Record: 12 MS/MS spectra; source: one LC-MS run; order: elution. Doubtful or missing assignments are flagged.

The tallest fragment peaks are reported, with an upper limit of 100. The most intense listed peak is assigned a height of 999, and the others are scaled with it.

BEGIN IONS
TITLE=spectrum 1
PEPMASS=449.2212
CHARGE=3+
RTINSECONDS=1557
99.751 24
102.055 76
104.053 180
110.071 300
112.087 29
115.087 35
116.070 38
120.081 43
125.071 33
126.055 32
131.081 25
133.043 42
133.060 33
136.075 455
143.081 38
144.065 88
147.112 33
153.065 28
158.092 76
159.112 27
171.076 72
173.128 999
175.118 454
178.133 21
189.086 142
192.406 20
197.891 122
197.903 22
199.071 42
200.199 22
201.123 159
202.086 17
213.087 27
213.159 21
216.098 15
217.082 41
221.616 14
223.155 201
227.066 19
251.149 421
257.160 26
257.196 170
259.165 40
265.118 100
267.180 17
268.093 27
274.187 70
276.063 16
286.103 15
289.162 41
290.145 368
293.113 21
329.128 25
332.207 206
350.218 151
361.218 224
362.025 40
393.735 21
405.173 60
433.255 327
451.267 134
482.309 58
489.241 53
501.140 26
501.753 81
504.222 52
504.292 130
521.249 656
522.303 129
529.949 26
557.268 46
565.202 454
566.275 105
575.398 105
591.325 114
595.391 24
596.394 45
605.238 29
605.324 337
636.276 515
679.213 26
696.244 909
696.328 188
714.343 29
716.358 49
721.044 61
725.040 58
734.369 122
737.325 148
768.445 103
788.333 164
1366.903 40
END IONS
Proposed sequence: HLVTASTDC(+57.02)SVR
How sure: 0.99
Chemical formula: C54H92N18O20S | Explained intensity: 38% | Bond coverage: 10 of 11
What each peak is:
110.071,imm H
112.087,imm R-NH3
133.043,imm C(cam)
158.092,y1-NH3
175.118,y1
223.155,a2
251.149,b2
257.160,y2-NH3
274.187,y2
332.207,b3-H2O
350.218,b3
361.218,y3
433.255,b4-H2O
451.267,b4
504.222,y4-NH3
504.292,b5-H2O
521.249,y4
522.303,b5
591.325,b6-H2O
636.276,y5
737.325,y6

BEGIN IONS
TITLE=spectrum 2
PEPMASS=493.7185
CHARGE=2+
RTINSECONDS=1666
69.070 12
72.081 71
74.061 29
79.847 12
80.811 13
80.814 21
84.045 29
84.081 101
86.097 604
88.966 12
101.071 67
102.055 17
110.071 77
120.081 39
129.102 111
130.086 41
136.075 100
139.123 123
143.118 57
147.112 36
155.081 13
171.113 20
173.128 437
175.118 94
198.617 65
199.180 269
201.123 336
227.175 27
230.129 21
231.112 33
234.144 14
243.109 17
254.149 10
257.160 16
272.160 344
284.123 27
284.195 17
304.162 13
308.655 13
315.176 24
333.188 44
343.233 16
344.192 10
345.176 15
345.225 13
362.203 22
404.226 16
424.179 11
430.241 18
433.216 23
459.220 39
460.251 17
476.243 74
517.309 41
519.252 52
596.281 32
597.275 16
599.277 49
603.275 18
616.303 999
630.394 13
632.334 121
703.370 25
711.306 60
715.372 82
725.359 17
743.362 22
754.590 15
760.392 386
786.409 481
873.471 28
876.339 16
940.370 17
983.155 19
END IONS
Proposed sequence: QFDYNSGR
How sure: 0.90
Chemical formula: C42H59N13O15 | Explained intensity: 7% | Bond coverage: 4 of 7
What each peak is:
84.045,imm Q-NH3
101.071,a1
120.081,imm F
136.075,imm Y
175.118,y1
433.216,y4
596.281,y5
711.306,y6
Further peaks fit a co-eluting peptide: ILGAGVNQSK [z=2] - y1 147.112, b2 227.175, y2 234.144, b3 284.195, y3 362.203, y4 476.243, y6 632.334, y7 703.370, y8 760.392

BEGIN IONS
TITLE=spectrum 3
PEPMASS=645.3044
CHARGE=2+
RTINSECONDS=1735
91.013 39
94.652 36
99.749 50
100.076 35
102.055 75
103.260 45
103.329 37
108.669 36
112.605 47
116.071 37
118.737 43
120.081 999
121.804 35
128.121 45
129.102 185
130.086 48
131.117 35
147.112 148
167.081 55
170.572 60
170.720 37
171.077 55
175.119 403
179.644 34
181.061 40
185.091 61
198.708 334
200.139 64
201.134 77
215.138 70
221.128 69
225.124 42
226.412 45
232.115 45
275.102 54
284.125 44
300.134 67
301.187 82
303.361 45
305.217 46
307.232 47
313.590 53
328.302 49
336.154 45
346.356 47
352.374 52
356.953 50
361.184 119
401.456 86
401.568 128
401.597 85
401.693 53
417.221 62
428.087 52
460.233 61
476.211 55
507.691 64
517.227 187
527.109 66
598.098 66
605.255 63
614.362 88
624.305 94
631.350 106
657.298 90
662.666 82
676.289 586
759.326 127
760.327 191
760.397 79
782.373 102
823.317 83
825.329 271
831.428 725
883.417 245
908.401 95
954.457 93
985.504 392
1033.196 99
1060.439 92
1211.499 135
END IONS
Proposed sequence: FSTATGTTMSSAK
How sure: 0.90
Chemical formula: C53H88N14O21S | Explained intensity: 22% | Bond coverage: 5 of 12
What each peak is:
120.081,imm F
129.102,y1-H2O
130.086,y1-NH3
147.112,y1
200.139,y2-H2O
336.154,b3
624.305,y6
782.373,y8
883.417,y9
954.457,y10
Further peaks fit a co-eluting peptide: ESTFM(+15.99)AEDADR [z=2] - y1 175.119, y3 361.184, y4 476.211, y5 605.255, y6 676.289

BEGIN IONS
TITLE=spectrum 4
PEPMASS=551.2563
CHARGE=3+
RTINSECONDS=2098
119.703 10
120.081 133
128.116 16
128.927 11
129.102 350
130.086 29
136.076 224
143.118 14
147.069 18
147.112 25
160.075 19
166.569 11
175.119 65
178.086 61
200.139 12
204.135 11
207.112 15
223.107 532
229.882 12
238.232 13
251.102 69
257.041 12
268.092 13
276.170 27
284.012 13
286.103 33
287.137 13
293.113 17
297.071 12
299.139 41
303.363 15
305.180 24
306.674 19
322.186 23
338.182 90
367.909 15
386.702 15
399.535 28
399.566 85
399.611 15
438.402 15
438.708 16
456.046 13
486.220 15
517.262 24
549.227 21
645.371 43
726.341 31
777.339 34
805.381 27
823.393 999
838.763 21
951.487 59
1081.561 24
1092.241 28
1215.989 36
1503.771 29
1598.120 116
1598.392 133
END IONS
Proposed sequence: SYESSFKPTSAEYR
How sure: 0.90
Chemical formula: C73H106N18O26 | Explained intensity: 60% | Bond coverage: 6 of 13
What each peak is:
120.081,imm F
136.076,imm Y
175.119,y1
223.107,a2
251.102,b2
276.170,FK internal
293.113,YE internal
338.182,y2
486.220,PTSAE internal
726.341,y6
805.381,y7-H2O
823.393,y7
951.487,y8

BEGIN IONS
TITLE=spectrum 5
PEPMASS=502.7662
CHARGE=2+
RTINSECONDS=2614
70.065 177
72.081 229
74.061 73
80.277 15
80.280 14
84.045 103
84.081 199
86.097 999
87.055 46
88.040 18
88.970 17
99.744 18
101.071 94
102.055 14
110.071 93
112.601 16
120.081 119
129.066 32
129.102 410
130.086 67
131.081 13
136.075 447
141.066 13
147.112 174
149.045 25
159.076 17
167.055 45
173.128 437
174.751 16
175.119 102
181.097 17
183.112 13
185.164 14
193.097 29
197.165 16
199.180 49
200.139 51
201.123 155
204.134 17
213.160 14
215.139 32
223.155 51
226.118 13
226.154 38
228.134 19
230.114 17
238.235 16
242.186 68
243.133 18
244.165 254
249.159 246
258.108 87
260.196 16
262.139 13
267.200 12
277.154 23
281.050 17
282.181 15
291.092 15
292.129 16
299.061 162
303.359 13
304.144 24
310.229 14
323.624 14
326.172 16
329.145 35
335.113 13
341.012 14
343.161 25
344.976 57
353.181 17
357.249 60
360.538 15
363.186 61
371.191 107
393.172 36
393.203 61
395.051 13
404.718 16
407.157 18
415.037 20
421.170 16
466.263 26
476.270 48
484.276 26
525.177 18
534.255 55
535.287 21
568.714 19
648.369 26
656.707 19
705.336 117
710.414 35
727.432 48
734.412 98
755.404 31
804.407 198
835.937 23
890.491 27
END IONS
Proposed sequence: SLVNDLTDK
How sure: 0.99
Chemical formula: C42H73N11O17 | Explained intensity: 47% | Bond coverage: 6 of 8
What each peak is:
72.081,imm V
74.061,imm T
84.081,imm K-NH3
86.097,imm L/I
87.055,imm N
88.040,imm D
129.102,y1-H2O
130.086,y1-NH3
147.112,y1
173.128,a2
183.112,b2-H2O
201.123,b2
262.139,y2
282.181,b3-H2O
329.145,VND internal
343.161,NDL internal
363.186,y3
476.270,y4
705.336,y6
804.407,y7
Further peaks fit a co-eluting peptide: LYQEIIPK [z=2] - y2 244.165, b2 277.154, y3 357.249, b4 534.255, y6 727.432, y7 890.491

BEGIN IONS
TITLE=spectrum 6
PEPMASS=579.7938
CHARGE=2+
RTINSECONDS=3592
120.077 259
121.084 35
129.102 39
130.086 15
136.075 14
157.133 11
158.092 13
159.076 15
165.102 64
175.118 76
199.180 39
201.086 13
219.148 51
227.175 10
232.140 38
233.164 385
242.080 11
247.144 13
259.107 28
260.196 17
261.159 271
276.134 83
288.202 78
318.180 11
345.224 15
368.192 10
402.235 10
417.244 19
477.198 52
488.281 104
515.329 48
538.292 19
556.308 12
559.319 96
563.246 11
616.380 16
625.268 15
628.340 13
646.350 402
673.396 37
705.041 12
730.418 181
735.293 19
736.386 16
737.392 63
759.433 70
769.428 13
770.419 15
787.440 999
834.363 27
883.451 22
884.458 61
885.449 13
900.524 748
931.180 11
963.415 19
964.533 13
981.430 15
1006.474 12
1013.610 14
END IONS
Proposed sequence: FQFPTYDLK
How sure: 0.90
Chemical formula: C57H79N11O15 | Explained intensity: 5% | Bond coverage: 3 of 8
What each peak is:
129.102,y1-H2O
130.086,y1-NH3
136.075,imm Y
259.107,b2-NH3
260.196,y2
276.134,b2
736.386,y6
883.451,y7

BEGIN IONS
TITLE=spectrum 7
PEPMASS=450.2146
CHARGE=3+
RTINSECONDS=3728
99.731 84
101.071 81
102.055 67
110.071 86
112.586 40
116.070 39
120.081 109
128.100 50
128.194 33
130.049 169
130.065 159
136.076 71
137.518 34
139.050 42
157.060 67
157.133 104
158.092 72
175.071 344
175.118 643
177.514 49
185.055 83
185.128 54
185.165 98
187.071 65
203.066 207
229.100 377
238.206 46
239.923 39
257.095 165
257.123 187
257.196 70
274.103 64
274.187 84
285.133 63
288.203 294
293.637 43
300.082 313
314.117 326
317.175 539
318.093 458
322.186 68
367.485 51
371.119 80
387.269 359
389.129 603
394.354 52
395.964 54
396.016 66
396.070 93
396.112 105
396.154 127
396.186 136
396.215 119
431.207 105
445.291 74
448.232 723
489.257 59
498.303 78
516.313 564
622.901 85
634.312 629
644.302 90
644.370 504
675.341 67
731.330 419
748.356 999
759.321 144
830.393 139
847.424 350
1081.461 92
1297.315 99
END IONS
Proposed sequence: DSDAIVNWC(+57.02)LR
How sure: 0.99
Chemical formula: C57H89N17O19S | Explained intensity: 52% | Bond coverage: 9 of 10
What each peak is:
157.133,AI-CO internal
158.092,y1-NH3
175.071,a2
175.118,y1
185.055,b2-H2O
185.128,AI internal
187.071,DA internal
203.066,b2
274.103,SDA internal
288.203,y2
300.082,b3-H2O
318.093,b3
371.119,b4-H2O
389.129,b4
431.207,y3-NH3
448.232,y3
634.312,y4
731.330,y5-NH3
748.356,y5
830.393,y6-NH3
847.424,y6

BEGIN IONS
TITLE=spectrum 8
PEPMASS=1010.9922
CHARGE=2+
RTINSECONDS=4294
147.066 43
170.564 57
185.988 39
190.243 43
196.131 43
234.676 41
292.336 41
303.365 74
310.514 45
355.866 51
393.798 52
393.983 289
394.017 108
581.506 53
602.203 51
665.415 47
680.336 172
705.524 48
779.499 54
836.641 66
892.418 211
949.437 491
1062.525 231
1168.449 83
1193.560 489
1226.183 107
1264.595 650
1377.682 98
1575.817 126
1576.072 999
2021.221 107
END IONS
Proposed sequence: VEFGPNLAMLGPDEQFTR
How sure: 0.90
Chemical formula: C90H137N23O28S | Explained intensity: 47% | Bond coverage: 7 of 17
What each peak is:
680.336,y5
892.418,y7
949.437,y8
1062.525,y9
1193.560,y10
1264.595,y11
1377.682,y12

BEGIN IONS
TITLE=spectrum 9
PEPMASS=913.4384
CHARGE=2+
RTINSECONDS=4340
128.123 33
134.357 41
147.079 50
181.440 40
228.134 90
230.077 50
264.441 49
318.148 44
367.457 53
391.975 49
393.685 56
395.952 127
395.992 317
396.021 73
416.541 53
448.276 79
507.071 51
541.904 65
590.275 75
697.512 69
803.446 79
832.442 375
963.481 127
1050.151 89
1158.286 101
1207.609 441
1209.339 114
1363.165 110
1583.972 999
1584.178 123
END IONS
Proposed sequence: GGLFEDPFMPATDSTIK
How sure: 0.90
Chemical formula: C82H124N18O27S | Explained intensity: 28% | Bond coverage: 5 of 16
What each peak is:
228.134,b3
448.276,y4
832.442,y8
963.481,y9
1207.609,y11

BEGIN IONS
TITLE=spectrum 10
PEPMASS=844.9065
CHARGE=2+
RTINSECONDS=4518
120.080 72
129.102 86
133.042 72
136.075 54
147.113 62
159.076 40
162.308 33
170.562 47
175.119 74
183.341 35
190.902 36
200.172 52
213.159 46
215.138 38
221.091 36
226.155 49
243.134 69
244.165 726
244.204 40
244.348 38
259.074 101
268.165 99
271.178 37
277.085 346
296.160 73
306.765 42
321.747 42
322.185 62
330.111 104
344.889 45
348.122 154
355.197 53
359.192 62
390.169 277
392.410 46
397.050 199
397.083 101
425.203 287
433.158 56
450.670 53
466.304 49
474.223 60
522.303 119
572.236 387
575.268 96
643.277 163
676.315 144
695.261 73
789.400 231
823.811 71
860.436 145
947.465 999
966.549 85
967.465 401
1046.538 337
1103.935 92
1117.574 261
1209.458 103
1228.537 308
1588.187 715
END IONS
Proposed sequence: (-17.03)-QAIEM(+15.99)AVSALTTDDPK
How sure: 0.99
Chemical formula: C71H117N17O28S | Explained intensity: 62% | Bond coverage: 13 of 15
What each peak is:
129.102,y1-H2O
147.113,y1
159.076,SA internal
215.138,LT internal
226.155,y2-H2O
243.134,IE internal
244.165,y2
259.074,EM(+15.99)-H2O internal
268.165,a3
277.085,EM(+15.99) internal
296.160,b3
330.111,EM(+15.99)A-H2O internal
348.122,EM(+15.99)A internal
359.192,y3
390.169,IEM(+15.99) internal
425.203,b4
433.158,TTDD internal
474.223,y4
572.236,b5
575.268,y5
643.277,b6
676.315,y6
789.400,y7
860.436,y8
947.465,y9
1046.538,y10
1117.574,y11

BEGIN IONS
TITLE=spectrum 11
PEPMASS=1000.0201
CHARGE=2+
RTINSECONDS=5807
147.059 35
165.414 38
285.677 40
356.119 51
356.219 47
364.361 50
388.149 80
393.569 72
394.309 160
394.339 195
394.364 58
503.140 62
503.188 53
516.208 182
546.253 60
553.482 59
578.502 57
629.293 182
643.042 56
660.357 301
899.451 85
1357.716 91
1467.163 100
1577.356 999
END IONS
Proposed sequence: (-17.03)-QFEQILEIVQQPTDVTK
How sure: 0.90
Chemical formula: C90H143N21O30 | Explained intensity: 28% | Bond coverage: 4 of 16
What each peak is:
356.219,ILE internal
388.149,b3
516.208,b4
629.293,b5
660.357,y6
899.451,y8-NH3

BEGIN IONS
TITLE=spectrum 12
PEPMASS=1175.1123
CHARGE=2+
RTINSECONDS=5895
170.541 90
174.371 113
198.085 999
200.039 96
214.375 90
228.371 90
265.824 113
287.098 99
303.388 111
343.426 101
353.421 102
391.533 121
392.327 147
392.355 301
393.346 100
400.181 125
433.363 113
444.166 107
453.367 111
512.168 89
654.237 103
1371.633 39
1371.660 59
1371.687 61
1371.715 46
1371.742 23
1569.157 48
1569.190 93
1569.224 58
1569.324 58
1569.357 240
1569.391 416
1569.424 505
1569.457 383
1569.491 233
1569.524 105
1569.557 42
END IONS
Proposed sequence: DGNLVLWNFPTLYEQIADLK
How sure: 0.60
Other candidates: anything else 0.40
What each peak is:
287.098,b3
400.181,b4

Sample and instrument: The biological source of the sample is Schistosoma mansoni. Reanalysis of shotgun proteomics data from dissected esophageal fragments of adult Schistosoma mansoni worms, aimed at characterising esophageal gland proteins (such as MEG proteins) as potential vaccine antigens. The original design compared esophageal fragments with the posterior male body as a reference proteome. Sample details: material: esophageal fragment of adult worm; time: adult, 45 days after mouse infection. Proteolysis: trypsin. The instrument used was Q Exactive HF.